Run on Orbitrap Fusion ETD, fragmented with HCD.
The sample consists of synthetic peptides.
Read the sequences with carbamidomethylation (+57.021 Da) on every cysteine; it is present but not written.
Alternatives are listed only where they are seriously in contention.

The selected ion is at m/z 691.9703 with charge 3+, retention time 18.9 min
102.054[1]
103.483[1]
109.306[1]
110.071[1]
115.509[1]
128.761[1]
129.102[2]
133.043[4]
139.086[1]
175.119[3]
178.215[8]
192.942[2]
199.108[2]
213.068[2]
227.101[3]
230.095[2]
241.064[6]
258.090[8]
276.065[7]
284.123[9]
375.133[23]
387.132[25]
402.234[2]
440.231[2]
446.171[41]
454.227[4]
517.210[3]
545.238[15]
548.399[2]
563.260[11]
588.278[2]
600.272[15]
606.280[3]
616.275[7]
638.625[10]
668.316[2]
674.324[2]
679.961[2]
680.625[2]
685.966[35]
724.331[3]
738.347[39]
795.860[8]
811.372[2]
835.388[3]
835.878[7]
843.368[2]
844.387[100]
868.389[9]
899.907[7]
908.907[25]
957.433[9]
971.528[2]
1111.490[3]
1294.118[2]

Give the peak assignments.
175.119 y1, 724.331 y7, 811.372 y8, 868.389 y9, 1111.490 y11, 738.347 y14²⁺, 795.860 y15²⁺, 844.387 y16²⁺, 908.907 y17²⁺, 606.280 y17³⁺, 957.433 y18²⁺, 638.625 y18³⁺, 258.090 b2, 387.132 b3, 563.260 y5-NH3, 835.388 y16-H2O²⁺, 835.878 y16-NH3²⁺, 899.907 y17-H2O²⁺, 133.043 a1, 230.095 a2, 685.966 parent-H2O³⁺, 199.108 internal PE-CO, 227.101 internal PE, 284.123 internal PDA, 440.231 internal PDAR, 102.054 immonium E, 110.071 immonium H

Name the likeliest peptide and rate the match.
CPEPDARHGWGSGSNAGYR
Posterior probability: 99%
Not ruled out: none close